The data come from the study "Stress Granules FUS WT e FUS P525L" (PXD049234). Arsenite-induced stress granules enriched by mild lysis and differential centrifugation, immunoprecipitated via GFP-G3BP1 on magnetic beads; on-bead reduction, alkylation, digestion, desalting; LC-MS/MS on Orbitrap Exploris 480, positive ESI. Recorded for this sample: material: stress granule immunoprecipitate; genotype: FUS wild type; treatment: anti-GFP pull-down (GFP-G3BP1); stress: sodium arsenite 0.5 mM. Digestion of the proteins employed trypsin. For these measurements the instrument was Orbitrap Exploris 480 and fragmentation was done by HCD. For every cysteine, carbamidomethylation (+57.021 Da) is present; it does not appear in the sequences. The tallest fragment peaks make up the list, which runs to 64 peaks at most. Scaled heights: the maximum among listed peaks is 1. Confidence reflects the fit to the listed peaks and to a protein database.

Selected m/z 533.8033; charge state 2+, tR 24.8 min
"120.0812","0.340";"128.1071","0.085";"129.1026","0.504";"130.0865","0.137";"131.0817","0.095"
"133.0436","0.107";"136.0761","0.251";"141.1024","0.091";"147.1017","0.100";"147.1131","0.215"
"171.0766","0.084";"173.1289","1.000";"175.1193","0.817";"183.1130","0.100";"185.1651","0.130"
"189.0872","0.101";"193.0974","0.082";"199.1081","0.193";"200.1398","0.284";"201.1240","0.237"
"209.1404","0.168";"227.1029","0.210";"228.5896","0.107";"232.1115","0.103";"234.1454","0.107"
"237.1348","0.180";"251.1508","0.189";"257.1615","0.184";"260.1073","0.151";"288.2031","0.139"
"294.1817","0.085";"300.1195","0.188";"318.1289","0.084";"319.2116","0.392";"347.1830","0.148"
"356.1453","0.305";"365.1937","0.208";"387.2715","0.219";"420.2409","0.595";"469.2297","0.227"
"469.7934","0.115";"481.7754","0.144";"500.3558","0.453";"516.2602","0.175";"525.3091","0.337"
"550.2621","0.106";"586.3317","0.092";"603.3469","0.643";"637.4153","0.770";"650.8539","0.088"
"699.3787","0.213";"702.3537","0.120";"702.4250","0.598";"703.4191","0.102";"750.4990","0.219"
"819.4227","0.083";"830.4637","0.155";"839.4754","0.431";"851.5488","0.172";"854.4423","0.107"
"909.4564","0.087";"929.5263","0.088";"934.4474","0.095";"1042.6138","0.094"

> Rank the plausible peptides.
1. NLHVSLLDR: 98%

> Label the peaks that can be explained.
175.1193 is y(1)+, 200.1398 is a(2)+, 347.1830 is b(3)-H2O+, 365.1937 is b(3)+, 420.2409 is y(7)++, 603.3469 is y(5)+, 839.4754 is y(7)+

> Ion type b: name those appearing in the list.
b3.

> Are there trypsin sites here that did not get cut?
There are none.

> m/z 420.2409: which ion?
The peak at m/z 420.2409 is y(7)++: the last 7 residues (HVSLLDR), charge 2+.

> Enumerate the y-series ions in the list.
y1, y5 and y7.